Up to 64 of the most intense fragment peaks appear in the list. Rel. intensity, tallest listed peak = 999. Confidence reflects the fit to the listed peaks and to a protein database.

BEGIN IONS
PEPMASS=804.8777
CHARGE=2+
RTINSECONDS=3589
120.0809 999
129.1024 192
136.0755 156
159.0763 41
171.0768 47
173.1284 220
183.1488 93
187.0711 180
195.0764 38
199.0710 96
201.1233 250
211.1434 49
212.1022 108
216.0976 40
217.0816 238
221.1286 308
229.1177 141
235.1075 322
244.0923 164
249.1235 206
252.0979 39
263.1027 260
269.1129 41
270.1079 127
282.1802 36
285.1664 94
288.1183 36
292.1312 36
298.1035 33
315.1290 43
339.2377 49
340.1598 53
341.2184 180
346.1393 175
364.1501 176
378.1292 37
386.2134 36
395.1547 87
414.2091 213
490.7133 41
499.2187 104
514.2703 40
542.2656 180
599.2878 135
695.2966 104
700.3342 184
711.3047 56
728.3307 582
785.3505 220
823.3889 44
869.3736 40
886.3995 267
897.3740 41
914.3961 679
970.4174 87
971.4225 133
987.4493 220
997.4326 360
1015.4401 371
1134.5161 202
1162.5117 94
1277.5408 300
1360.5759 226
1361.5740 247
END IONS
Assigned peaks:
285.17  b2 +RQ
414.21  b3 +E
542.27  b4 +Q
599.29  b5 +G
728.33  b6 +E
785.35  b7 +G
914.40  b8 +E
1015.44  b9 +T
1162.51  b10 +F
1277.54  b11 +D
711.30  b6-NH3
897.37  b8-NH3
997.43  b9-H2O
499.22  b9-H2O^2+
1360.58  b12-H2O
386.21  a3
514.27  a4
700.33  a6
886.40  a8
987.45  a9
1134.52  a10
159.08  int GE-CO
173.13  int TV-CO
187.07  int GE
199.07  int DT-H2O
201.12  int TV
217.08  int DT
221.13  int TF-CO
235.11  int FD-CO
244.09  int GEG
249.12  int TF
263.10  int FD
270.11  int GET-H2O
288.12  int GET
315.13  int EQG
346.14  int TFD-H2O
364.15  int TFD
120.08  F immonium
1361.57  b12-H2O M+1
Matches:
1. RQEQGEGETFDTVI 0.99
Mods: none; Molecular formula: C67H105N19O27; Theoretical neutral mass: 1607.7427 Da; Matched intensity: 82%; Source protein: ATPase GET3 (GET3, Q12154); Protein positions: 151-164; Taxon: Saccharomyces cerevisiae; Measured neutral mass: 1607.741 Da; Residues whose order the peaks leave open: R1-Q2, T12-I14

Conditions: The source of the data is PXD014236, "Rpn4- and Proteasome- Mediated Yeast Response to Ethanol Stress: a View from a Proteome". The sample was taken from Saccharomyces cerevisiae. Baker's yeast strains (wild type, RPN4 deletion, and reduced-proteasome PRE1 promoter mutant) were exposed briefly to ethanol. The proteomes were compared to see how the ubiquitin-proteasome system and Rpn4 shape the ethanol stress response. The digesting enzyme was trypsin. Mass spectrometer: Q Exactive HF.